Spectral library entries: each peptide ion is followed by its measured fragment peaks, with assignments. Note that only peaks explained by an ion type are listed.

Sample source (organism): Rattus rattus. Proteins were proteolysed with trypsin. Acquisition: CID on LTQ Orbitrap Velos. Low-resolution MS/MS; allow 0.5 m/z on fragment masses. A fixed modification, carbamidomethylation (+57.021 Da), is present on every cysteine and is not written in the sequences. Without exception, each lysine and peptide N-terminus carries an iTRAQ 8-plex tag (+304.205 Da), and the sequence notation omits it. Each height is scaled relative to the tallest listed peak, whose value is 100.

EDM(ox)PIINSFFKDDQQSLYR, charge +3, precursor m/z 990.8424
	434.4|21 (b1+)
	538.4|14 (y4+)
	549.3|100 (b2+)
	550.3|17 (b2+ 13C)
	696.5|15 (b3+)
	777.5|18 (y6-NH3+)
	794.6|87 (y6+)
	795.6|40 (y6+ 13C)
	909.6|63 (y7+)
	910.6|28 (y7+ 13C)
	1024.5|33 (y8+)
	1025.5|16 (y8+ 13C)
	1031.9|19 (b12++)
	1089.0|17 (b13++)
	1089.8|27 (y15++)
	1138.5|39 (y16++)
	1211.9|32 (y17++)
	1398.7|21 (b18++)
Certainty: 99%

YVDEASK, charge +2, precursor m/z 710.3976
	440.3|23 (a1+)
	451.3|23 (y1+)
	468.3|80 (b1+)
	469.3|13 (b1+ 13C)
	538.3|29 (y2+)
	567.3|33 (b2+)
	568.4|8 (b2+ 13C)
	609.5|27 (y3+)
	682.4|100 (b3+)
	683.5|33 (b3+ 13C)
	720.4|17 (y4-H2O+)
	738.5|78 (y4+)
	739.5|16 (y4+ 13C)
	811.5|33 (b4+)
	812.5|7 (b4+ 13C)
	853.5|56 (y5+)
	854.6|23 (y5+ 13C)
	882.5|27 (b5+)
	952.6|81 (y6+)
	953.6|31 (y6+ 13C)
	969.5|14 (b6+)
	970.6|6 (b6+ 13C)
Certainty: 99%